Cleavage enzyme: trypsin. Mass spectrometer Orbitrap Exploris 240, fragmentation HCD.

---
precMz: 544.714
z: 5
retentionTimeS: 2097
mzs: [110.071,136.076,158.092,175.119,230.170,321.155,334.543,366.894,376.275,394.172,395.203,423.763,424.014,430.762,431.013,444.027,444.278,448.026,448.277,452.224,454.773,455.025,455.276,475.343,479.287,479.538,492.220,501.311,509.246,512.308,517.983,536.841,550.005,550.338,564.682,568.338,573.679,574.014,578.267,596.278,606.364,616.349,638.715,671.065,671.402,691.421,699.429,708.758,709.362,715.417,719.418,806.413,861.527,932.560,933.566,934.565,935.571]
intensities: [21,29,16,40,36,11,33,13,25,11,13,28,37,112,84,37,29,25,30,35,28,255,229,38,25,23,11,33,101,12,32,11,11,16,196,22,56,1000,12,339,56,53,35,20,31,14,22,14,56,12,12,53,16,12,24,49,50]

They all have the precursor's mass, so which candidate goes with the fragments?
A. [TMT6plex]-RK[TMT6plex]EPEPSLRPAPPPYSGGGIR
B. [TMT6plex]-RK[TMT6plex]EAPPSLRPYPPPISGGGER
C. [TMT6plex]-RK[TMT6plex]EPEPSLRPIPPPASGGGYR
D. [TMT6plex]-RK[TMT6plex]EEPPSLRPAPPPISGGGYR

D
Match counts for b and y ions: 10 for A, 1 for B, 9 for C and 17 for D.

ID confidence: very high, 99%
Peak labels: {"y1+": 175.119, "y3+": 395.203, "y4+": 452.224, "y5+": 509.246, "y6+": 596.278, "y7+": 709.362, "y8+": 806.413, "b4++": 501.311, "b4+++": 334.543, "b5+++": 366.894, "b9+++": 517.983, "b10+++": 550.338, "b11+++": 574.014, "b12+++": 606.364, "b13+++": 638.715, "b14+++": 671.065, "b15+++": 708.758, "y1-NH3+": 158.092, "y2-NH3+": 321.155, "y5-NH3+": 492.220, "y6-H2O+": 578.267, "int K[TMT6plex]EE": 616.349, "imm Y": 136.076, "cleaved tag": 230.170, "b14+++ M+1": 671.402}